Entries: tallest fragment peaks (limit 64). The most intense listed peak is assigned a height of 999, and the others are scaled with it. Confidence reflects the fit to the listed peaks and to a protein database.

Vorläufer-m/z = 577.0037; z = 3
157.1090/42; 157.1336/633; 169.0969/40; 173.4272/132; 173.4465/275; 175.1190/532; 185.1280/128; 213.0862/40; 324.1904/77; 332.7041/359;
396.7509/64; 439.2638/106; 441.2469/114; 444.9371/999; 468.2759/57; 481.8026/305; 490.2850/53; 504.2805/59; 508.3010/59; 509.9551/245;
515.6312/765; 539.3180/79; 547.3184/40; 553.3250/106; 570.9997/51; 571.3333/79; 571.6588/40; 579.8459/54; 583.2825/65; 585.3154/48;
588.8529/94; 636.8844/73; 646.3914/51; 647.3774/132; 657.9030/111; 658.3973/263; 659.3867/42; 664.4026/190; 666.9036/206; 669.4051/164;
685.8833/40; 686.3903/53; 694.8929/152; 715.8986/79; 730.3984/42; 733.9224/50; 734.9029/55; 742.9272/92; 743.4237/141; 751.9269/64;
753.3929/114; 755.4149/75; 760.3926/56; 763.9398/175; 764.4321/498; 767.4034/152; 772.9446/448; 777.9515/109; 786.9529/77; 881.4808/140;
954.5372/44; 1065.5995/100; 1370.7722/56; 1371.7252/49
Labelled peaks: 157.11 is y1-H2O, 157.13 is a2, 175.12 is y1, 185.13 is b2, 213.09 is internal PD, 324.19 is y5-NH3++, 332.70 is y5++, 396.75 is y6++, 468.28 is y3, 481.80 is y8++, 490.29 is internal PVHR, 515.63 is y13+++, 539.32 is y9++, 553.33 is y14+++, 571.00 is precursor-H2O+++, 571.33 is precursor-NH3+++, 583.28 is internal PDVRD, 647.38 is y5-NH3, 657.90 is y11-H2O++, 658.40 is y11-NH3++, 664.40 is y5, 666.90 is y11++, 715.90 is y12-NH3++, 763.94 is y13-H2O++, 764.43 is y13-NH3++, 767.40 is b7, 772.94 is y13++, 777.95 is b14++, 1065.60 is b10
Best match: ALPDVRDGLKPVHRR
Probability: 99%
Alternatives: n/a
Modifications: none
Matched intensity: 60%
Cleavages seen: 9 of 14
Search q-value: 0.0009
From protein: DNA gyrase subunit A (gyrA, Q18C90)
Observed mass: 1727.989 Da
Residues whose order the peaks leave open: P3-D4, V5-R6, G8-L9, P11-V12, H13-R14

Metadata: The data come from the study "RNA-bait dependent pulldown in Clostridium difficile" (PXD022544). Species of origin: Clostridioides difficile 630. Recorded for this sample: strain: 630; material: cell lysate; extract: RNA-bait pull-down eluate (streptavidin beads). The proteins were cleaved with trypsin. Run on Orbitrap Fusion, fragmented with HCD.